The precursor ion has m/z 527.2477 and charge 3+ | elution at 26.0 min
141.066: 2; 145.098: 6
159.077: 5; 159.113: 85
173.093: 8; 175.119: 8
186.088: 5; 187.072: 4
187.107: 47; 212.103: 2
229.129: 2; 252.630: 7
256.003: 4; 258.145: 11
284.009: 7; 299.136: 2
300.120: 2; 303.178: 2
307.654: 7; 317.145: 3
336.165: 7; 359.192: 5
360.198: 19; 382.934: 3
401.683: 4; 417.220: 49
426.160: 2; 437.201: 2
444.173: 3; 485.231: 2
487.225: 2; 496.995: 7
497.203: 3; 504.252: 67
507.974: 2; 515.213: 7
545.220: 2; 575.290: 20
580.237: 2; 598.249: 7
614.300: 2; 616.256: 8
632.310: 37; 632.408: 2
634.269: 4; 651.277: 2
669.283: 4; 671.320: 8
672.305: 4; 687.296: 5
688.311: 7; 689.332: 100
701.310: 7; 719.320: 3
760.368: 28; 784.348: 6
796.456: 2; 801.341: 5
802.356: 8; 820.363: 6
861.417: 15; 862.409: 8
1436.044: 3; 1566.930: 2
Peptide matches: {"SVATGSSETAGGASGGGAR": "confident"}
PTMs: none
Elemental formula: C60H102N22O28
Calculated monoisotopic mass: 1578.7234 Da
Precursor mass error: -1.3 ppm
Bonds covered: 13 of 18
From protein: Protein phosphatase 1 regulatory subunit 14C (PPP1R14C, Q8TAE6)
Protein's organism: Homo sapiens
Precursor neutral mass: 1578.721 Da
Residues whose order the peaks leave open: S1-V2, G5-E8, G17-A18
Peak identities: 141.066 = TG-18 internal | 145.098 = AT-28 internal | 159.077 = TG internal | 159.113 = a2 | 173.093 = AT internal | 175.119 = y1 | 186.088 = AGG internal | 187.107 = b2 | 229.129 = y2-17 | 252.630 = y6(2+) | 258.145 = b3 | 303.178 = y3 | 307.654 = y8-18(2+) | 317.145 = ATGS internal | 336.165 = y9-18(2+) | 359.192 = b4 | 360.198 = y4 | 417.220 = y5 | 485.231 = b6-18 | 487.225 = y6-17 | 504.252 = y6 | 575.290 = y7 | 614.300 = y8-18 | 632.310 = y8 | 671.320 = y9-18 | 672.305 = y9-17 | 688.311 = y17-18(2+) | 689.332 = y9 | 701.310 = b8-18 | 719.320 = b8 | 760.368 = y10 | 802.356 = b9-18 | 820.363 = b9 | 861.417 = y11

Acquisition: Organism: Homo sapiens. The protease used was trypsin. Dissociation method: HCD.